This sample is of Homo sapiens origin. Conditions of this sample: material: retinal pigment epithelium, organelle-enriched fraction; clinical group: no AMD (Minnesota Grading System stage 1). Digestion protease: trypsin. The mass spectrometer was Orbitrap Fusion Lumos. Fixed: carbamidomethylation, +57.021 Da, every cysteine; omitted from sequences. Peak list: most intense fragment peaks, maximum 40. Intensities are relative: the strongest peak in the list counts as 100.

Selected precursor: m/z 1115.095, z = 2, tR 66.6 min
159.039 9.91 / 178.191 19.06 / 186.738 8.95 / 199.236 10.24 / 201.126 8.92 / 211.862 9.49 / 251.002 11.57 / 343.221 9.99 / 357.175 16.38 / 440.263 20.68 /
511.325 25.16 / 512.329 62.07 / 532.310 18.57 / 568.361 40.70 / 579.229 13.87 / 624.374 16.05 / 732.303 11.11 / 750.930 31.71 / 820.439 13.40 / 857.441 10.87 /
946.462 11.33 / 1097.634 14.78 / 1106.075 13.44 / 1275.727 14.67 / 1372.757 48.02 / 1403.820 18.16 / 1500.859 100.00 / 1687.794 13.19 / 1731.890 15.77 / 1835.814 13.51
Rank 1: not identified
Neutral mass: 2228.175 Da